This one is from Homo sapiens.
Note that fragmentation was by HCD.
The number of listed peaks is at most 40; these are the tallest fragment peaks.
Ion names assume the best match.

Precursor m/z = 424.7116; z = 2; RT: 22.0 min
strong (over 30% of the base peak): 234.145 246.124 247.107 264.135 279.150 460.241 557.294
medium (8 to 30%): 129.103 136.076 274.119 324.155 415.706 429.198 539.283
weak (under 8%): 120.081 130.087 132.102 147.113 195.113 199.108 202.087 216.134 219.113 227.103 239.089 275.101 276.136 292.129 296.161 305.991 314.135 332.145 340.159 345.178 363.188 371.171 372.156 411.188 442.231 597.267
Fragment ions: 147.113 y1 +K, 234.145 y2 +S, 363.188 y3 +E, 460.241 y4 +P, 557.294 y5 +P, 279.150 y5^2+, 292.129 b2 +QY, 129.103 y1-18, 130.087 y1-17, 216.134 y2-18, 345.178 y3-18, 442.231 y4-18, 539.283 y5-18, 274.119 b2-18, 275.101 b2-17, 371.171 b3-18, 372.156 b3-17, 597.267 b5-18, 264.135 a2, 415.706 p-18^2+, 195.113 int(PP), 199.108 int(PE-28), 227.103 int(PE), 314.135 int(PES), 324.155 int(PPE), 411.188 int(PPES), 136.076 immonium Y
Best match: QYPPESK
P(correct): 0.99
Modifications: none | Molecular formula: C38H57N9O13 | Mass error: +1.3 ppm | Intensity explained: 76% | Cleavages seen: 5 of 6 | Organism: Homo sapiens